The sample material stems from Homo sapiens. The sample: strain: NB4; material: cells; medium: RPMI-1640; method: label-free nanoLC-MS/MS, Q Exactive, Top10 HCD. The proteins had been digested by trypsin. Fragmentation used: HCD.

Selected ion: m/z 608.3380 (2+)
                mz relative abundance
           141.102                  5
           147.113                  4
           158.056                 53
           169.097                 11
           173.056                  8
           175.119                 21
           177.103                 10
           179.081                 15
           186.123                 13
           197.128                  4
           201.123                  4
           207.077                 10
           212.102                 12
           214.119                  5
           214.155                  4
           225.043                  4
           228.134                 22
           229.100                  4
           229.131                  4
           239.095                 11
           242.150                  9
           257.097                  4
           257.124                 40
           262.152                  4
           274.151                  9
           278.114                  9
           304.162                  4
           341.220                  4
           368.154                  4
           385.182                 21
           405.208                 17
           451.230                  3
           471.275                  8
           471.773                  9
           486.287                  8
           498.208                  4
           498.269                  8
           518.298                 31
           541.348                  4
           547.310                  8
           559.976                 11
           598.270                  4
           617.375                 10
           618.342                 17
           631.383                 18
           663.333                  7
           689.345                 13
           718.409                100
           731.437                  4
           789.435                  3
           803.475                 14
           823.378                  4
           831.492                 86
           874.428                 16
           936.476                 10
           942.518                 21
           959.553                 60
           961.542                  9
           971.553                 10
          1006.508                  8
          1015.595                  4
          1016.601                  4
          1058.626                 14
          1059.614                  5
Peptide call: [+43.0058]-NVQLSLLTER (0.99)
Formula: C51H90N16O18
Matched intensity: 63%
From protein: Double-strand break repair protein MRE11 (MRE11, P49959)
Residues: 443-452
Species: Homo sapiens
Matched peaks: y6 (718.409) | y7 (831.492) | y8 (959.553) | b1 (158.056) | b2 (257.124) | y4 (518.298) | internal VQ (228.134) | b3 (385.182) | y8-NH3 (942.518) | y1 (175.119) | y5 (631.383) | y3 (405.208) | y9 (1058.626) | internal QL (242.150) | y8-NH3^2 (471.773) | b4 (498.269) | y8-H2O^2 (471.275) | internal QL-CO (214.155) | internal VQL (341.220) | b3-NH3 (368.154) | a2 (229.131) | internal LS (201.123) | y2 (304.162)